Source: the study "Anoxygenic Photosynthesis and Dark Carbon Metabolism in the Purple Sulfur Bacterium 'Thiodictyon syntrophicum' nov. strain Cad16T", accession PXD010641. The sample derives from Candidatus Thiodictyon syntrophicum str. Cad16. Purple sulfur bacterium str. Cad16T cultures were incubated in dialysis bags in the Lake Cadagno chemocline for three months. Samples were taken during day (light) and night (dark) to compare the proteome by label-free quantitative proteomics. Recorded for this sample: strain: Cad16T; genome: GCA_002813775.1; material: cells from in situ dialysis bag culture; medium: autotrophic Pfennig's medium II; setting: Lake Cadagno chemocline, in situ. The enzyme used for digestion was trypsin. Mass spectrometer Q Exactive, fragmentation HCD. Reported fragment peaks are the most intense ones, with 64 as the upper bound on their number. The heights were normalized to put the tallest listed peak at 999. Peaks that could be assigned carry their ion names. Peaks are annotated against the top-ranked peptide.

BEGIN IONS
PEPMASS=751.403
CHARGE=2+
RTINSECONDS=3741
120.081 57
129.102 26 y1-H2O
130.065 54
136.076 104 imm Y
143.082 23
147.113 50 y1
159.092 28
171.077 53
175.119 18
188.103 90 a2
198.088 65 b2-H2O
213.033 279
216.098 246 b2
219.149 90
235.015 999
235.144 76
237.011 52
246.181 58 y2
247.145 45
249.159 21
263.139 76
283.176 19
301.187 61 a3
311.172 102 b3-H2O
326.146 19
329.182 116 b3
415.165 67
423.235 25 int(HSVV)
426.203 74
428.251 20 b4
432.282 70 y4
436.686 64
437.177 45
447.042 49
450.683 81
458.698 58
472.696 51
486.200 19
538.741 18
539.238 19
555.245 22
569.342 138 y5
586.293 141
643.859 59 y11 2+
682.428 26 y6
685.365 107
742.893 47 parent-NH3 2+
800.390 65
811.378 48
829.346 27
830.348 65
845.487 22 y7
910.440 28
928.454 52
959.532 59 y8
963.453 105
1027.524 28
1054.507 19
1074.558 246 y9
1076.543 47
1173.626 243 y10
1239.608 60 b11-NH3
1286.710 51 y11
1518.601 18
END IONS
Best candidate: NTLVDNYIHSVVK, secure, 99%
PTMs: none; Elemental formula: C67H108N18O21; Calculated mass: 1500.7936 Da; Cleavages seen: 10 of 12; Observed mass: 1500.791 Da; Order not shown by the fragments: N1-T2, S10-V11